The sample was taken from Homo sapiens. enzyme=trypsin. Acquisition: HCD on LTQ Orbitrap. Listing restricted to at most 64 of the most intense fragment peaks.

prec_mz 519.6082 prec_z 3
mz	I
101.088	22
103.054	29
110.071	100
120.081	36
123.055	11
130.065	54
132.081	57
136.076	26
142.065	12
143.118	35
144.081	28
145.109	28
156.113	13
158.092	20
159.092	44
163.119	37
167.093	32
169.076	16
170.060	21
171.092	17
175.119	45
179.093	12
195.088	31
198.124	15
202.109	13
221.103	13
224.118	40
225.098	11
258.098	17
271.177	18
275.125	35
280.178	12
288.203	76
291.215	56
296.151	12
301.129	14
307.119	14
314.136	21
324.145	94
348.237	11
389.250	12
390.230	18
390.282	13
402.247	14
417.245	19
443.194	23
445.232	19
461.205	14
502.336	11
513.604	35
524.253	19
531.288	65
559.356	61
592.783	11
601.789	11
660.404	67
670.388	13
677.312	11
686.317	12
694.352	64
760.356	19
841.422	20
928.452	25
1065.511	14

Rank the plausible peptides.
(itraq4)-YHWEHTGLTLR
Chance of being right: 0.99

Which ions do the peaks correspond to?
immonium H at 110.071, immonium Y at 136.076, whole tag at 145.109, y1-17 at 158.092, immonium W at 159.092, y1 at 175.119, y2-17 at 271.177, y2 at 288.203, y3 at 389.250, y7-18^2 at 390.230, b2 at 445.232, y4 at 502.336, precursor-18^3 at 513.604, y5 at 559.356, y6 at 660.404, b4 at 760.356

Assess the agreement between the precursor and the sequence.
The error is +0.7 ppm, given a calculated m/z of 519.6079.